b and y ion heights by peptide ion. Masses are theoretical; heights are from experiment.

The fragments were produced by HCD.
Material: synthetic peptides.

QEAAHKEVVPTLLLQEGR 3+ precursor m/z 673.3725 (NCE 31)
175.119 | 8 y1
181.095 | 10 y3(2+)
232.140 | 14 y2
245.124 | 1 y4(2+)
258.108 | 9 b2
301.666 | 2 y5(2+)
329.146 | 3 b3
358.208 | 2 y6(2+)
361.183 | 10 y3
397.693 | 1 b7(2+)
400.183 | 1 b4
447.227 | 5 b8(2+)
489.242 | 39 y4
496.762 | 5 b9(2+)
513.801 | 42 y9(2+)
537.242 | 7 b5
545.288 | 4 b10(2+)
563.335 | 2 y10(2+)
595.812 | 3 b11(2+)
602.326 | 74 y5
652.354 | 6 b12(2+)
665.337 | 6 b6
677.390 | 2 y12(2+)
708.896 | 3 b13(2+)
715.410 | 58 y6
741.438 | 1 y13(2+)
794.379 | 5 b7
809.967 | 2 y14(2+)
828.494 | 40 y7
881.005 | 3 y16(2+)
893.448 | 10 b8
929.541 | 28 y8
992.516 | 18 b9
1026.594 | 100 y9
1125.663 | 4 y10
1224.731 | 2 y11
1353.774 | 1 y12

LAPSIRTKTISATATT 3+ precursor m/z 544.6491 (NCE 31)
120.066 | 100 y1
185.128 | 80 b2
221.113 | 50 y2
282.181 | 2 b3
292.150 | 1 y3
369.213 | 1 b4
447.251 | 1 y9(2+)
484.798 | 7 b9(2+)
551.267 | 1 y6
632.367 | 1 y12(2+)
638.398 | 2 b6
670.898 | 3 b13(2+)
675.883 | 3 y13(2+)
706.417 | 28 b14(2+)
724.409 | 48 y14(2+)
739.446 | 3 b7
756.941 | 4 b15(2+)
759.928 | 6 y15(2+)
867.541 | 2 b8
968.589 | 3 b9
1081.673 | 2 b10

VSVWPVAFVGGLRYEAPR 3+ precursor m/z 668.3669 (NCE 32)
175.119 | 2 y1
187.108 | 4 b2
272.172 | 1 y2
286.176 | 1 b3
343.209 | 4 y3
472.251 | 5 y4
472.255 | 5 b4
481.264 | 1 y8(2+)
509.775 | 1 y9(2+)
559.309 | 2 y10(2+)
632.844 | 4 y11(2+)
635.315 | 1 y5
717.896 | 8 y13(2+)
739.414 | 1 b7
766.423 | 100 y14(2+)
766.425 | 100 b14(2+)
859.462 | 18 y15(2+)
908.996 | 4 y16(2+)
952.513 | 4 y17(2+)
1018.543 | 1 y9
1117.611 | 1 y10
1264.680 | 1 y11
1335.717 | 1 y12

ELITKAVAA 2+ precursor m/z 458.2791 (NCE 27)
161.092 | 72 y2
230.150 | 10 y5(2+)
243.134 | 42 b2
260.160 | 1 y3
331.198 | 4 y4
337.216 | 17 y7(2+)
356.218 | 4 b3
393.758 | 2 y8(2+)
457.266 | 3 b4
459.293 | 25 y5
560.340 | 100 y6
656.398 | 9 b6
673.424 | 71 y7
755.466 | 12 b7
786.508 | 2 y8
826.503 | 5 b8

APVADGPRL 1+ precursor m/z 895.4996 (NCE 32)
169.097 | 1 b2
268.166 | 3 b3
339.203 | 1 b4
385.256 | 2 y3
442.277 | 100 y4
454.230 | 3 b5
511.251 | 1 b6
557.304 | 2 y5
628.341 | 1 y6
727.410 | 1 y7
764.405 | 4 b8

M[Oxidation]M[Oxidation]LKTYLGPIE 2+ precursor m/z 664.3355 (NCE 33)
148.060 | 52 y1
261.145 | 29 y2
295.078 | 79 b2
358.197 | 100 y3
400.688 | 6 b6(2+)
408.162 | 42 b3
415.219 | 65 y4
457.230 | 2 b7(2+)
460.758 | 2 y8(2+)
485.740 | 22 b8(2+)
528.303 | 7 y5
534.267 | 62 b9(2+)
536.257 | 8 b4
590.809 | 2 b10(2+)
590.818 | 2 y10(2+)
637.305 | 8 b5
691.366 | 2 y6
792.414 | 1 y7
800.368 | 15 b6
913.452 | 17 b7
920.509 | 8 y8
970.474 | 74 b8
1033.593 | 8 y9
1067.526 | 1 b9
1180.610 | 3 b10
1180.628 | 3 y10

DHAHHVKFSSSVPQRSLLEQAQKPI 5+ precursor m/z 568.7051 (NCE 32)
132.102 | 13 y1
229.155 | 100 y2
243.158 | 2 y4(2+)
253.093 | 47 b2
278.676 | 8 y5(2+)
299.628 | 5 b5(2+)
324.130 | 20 b3
342.706 | 3 y6(2+)
349.162 | 5 b6(2+)
357.250 | 33 y3
411.863 | 4 b11(3+)
413.209 | 10 b7(2+)
444.886 | 2 b12(3+)
461.189 | 11 b4
485.308 | 15 y4
486.744 | 15 b8(2+)
503.291 | 7 y13(3+)
530.260 | 12 b9(2+)
556.345 | 30 y5
571.957 | 3 b15(3+)
573.776 | 9 b10(2+)
598.248 | 17 b5
600.968 | 18 b16(3+)
617.292 | 52 b11(2+)
638.662 | 32 b17(3+)
666.826 | 30 b12(2+)
676.357 | 19 b18(3+)
684.404 | 9 y6
697.316 | 22 b6
705.907 | 2 y12(2+)
719.371 | 16 b19(3+)
754.433 | 26 y13(2+)
762.058 | 2 b20(3+)
813.446 | 2 y7
957.490 | 9 b17(2+)
1014.032 | 3 b18(2+)
1078.553 | 3 b19(2+)

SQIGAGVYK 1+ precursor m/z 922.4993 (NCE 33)
147.113 | 18 y1
216.098 | 98 b2
310.176 | 87 y2
329.182 | 17 b3
386.203 | 18 b4
409.245 | 24 y3
457.241 | 13 b5
466.266 | 84 y4
514.262 | 38 b6
537.303 | 39 y5
594.325 | 100 y6
613.330 | 32 b7
707.409 | 59 y7
776.394 | 6 b8
835.467 | 4 y8